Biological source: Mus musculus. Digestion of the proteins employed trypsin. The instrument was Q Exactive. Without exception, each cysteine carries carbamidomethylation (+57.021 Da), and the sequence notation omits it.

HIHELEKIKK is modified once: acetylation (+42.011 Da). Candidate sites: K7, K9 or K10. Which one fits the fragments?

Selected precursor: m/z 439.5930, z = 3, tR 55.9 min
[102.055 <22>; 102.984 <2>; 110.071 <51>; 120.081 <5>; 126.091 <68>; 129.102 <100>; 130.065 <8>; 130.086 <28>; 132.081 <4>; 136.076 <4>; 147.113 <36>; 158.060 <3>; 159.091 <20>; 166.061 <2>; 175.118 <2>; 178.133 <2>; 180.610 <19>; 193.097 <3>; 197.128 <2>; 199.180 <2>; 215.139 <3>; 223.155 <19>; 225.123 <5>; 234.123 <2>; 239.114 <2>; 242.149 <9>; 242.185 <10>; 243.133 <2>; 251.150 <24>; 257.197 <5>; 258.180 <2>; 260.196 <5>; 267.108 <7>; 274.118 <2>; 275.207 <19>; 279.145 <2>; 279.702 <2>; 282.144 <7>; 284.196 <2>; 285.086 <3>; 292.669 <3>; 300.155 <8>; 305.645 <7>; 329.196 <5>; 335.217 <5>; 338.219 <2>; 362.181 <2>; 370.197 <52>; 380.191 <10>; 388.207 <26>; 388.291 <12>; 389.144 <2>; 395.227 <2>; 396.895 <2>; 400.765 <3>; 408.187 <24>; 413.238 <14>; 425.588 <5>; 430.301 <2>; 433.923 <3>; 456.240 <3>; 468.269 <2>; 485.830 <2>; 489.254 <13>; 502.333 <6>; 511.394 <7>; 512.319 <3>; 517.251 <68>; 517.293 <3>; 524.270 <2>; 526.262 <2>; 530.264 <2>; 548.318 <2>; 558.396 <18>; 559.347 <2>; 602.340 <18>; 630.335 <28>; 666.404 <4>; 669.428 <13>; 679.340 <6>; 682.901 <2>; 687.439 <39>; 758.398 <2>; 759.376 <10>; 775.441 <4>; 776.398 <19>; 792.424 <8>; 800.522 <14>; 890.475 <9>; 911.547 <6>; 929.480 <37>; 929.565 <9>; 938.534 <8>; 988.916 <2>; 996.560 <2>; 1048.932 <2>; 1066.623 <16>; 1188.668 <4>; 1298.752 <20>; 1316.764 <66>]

Placement on K7 fits y2 at 275.207, y3 at 388.291 and b7 at 929.480; placement on K9 does not. The assignment to K7 agrees with y1 at 147.113, y2 at 275.207 and b7 at 929.480, while the assignment to K10 does not. It is on K7, making the peptide HIHELEK(+42.01)IKK.

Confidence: 99%
Annotation: imm E = 102.055 | imm H = 110.071 | imm K(ac)-17 = 126.091 | y1-18 = 129.102 | y1-17 = 130.086 | y1 = 147.113 | internal EL-28 = 215.139 | a2 = 223.155 | internal EL-18 = 225.123 | internal HE-28 = 239.114 | internal IK = 242.185 | internal EL = 243.133 | b2 = 251.150 | y2-18 = 257.197 | y2-17 = 258.180 | internal HE = 267.108 | y2 = 275.207 | y4(2+) = 279.702 | internal EK(+42.01)-18 = 282.144 | internal K(+42.01)I = 284.196 | internal EK(+42.01) = 300.155 | y5-18(2+) = 335.217 | b3-18 = 370.197 | b6(2+) = 380.191 | b3 = 388.207 | y3 = 388.291 | internal LEK(+42.01)-18 = 395.227 | y6(2+) = 400.765 | internal LEK(+42.01) = 413.238 | b7-18(2+) = 456.240 | a4 = 489.254 | b4 = 517.251 | y4 = 558.396 | a5 = 602.340 | b5 = 630.335 | y5-18 = 669.428 | y5 = 687.439 | b6 = 759.376 | y6 = 800.522 | y7-18 = 911.547 | b7 = 929.480 | y7 = 929.565 | y8 = 1066.623 | prec = 1316.764